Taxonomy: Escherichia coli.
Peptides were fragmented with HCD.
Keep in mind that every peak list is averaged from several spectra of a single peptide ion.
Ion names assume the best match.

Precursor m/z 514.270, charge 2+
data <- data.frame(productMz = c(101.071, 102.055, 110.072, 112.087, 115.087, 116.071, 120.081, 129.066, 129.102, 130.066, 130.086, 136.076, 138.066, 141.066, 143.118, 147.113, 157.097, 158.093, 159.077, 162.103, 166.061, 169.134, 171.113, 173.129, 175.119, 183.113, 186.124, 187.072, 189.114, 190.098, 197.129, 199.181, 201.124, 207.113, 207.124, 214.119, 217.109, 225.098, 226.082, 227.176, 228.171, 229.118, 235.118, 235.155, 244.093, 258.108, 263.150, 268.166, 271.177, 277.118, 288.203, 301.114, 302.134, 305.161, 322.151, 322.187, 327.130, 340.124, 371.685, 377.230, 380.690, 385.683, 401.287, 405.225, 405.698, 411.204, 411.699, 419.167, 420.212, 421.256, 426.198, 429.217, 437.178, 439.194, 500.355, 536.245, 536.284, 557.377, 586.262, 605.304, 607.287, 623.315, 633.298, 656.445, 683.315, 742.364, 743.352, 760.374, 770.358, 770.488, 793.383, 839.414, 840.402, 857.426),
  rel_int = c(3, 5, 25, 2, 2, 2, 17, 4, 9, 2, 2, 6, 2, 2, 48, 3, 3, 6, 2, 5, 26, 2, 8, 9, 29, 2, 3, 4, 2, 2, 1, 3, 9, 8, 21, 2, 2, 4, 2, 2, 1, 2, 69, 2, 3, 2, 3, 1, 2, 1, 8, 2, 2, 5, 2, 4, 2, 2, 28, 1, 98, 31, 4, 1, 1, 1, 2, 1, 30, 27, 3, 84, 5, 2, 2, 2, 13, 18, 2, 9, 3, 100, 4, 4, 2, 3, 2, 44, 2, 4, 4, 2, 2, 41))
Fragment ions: 110.072 is imm. H | 112.087 is imm. R-NH3 | 120.081 is imm. F | 143.118 is a(2) | 158.093 is y(1)-NH3 | 171.113 is b(2) | 175.119 is y(1) | 207.124 is internal PH-CO | 225.098 is internal HS | 235.118 is internal PH | 268.166 is b(3) | 302.134 is internal SDV | 305.161 is y(2)-NH3 | 322.151 is internal PHS | 322.187 is y(2) | 340.124 is internal HSD | 371.685 is y(6)-H2O^2 | 377.230 is a(4) | 380.690 is y(6)^2 | 405.225 is b(4) | 420.212 is y(7)-H2O^2 | 421.256 is y(3) | 429.217 is y(7)^2 | 437.178 is internal PHSD | 439.194 is internal HSDV | 536.245 is internal PHSDV | 536.284 is y(4) | 605.304 is y(5)-H2O | 607.287 is b(6) | 623.315 is y(5) | 683.315 is internal PHSDVF | 742.364 is y(6)-H2O | 743.352 is y(6)-NH3 | 760.374 is y(6) | 839.414 is y(7)-H2O | 840.402 is y(7)-NH3 | 857.426 is y(7)
Top candidate: GLPHSDVFR
Chance of being right: 99%
Mods: none
Formula: C46H70N14O13
Theoretical neutral mass: 1026.5247 Da
Share of listed intensity explained: 76%
Protein match: Aconitate hydratase B (acnB, P36683)
Species: Escherichia coli